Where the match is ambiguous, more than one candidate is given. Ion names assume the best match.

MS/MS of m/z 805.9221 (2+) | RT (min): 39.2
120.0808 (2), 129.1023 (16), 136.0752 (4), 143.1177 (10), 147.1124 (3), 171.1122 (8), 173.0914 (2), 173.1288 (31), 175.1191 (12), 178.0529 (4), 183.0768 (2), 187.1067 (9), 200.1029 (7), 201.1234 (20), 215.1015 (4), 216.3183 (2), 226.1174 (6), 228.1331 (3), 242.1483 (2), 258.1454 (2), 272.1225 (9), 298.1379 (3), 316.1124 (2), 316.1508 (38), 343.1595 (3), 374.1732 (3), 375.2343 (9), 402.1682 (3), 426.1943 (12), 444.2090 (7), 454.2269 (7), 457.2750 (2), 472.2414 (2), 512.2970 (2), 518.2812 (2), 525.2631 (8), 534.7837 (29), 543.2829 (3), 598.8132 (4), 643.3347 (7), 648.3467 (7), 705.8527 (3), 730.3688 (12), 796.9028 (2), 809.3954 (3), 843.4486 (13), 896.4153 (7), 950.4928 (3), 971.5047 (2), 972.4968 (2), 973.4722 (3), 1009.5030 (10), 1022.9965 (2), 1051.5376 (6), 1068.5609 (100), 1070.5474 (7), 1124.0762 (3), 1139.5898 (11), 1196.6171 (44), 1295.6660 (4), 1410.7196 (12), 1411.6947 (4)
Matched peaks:
173.1288  a2
175.1191  y1
187.1067  int. VD-CO
201.1234  b2
215.1015  int. VD
226.1174  int. PQ
228.1331  int. VGA
242.1483  int. QL
272.1225  int. DVG
298.1379  b3-H2O
316.1508  b3
343.1595  int. DVGA
375.2343  y3
454.2269  b5-H2O
472.2414  b5
512.2970  y4
525.2631  b6-H2O
534.7837  y9 2+
543.2829  b6
598.8132  y11 2+
643.3347  y5
648.3467  y12 2+
705.8527  y13 2+
730.3688  y6
796.9028  precursor-H2O 2+
843.4486  y7
950.4928  b10-H2O
971.5047  y8
1051.5376  y9-NH3
1068.5609  y9
1139.5898  y10
1196.6171  y11
1410.7196  y13
Ranked matches:
1. TVDVGAPQLSMHSIR	secure
Molecular formula: C68H115N21O22S
Monoisotopic mass: 1609.8246 Da
Precursor mass error: +3.1 ppm
Matched intensity: 75%
Bonds covered: 12 of 14
Precursor neutral mass: 1609.830 Da

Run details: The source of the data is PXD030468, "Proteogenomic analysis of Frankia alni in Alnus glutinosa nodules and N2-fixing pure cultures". The proteins underwent trypsin digestion. The instrument was Q Exactive HF.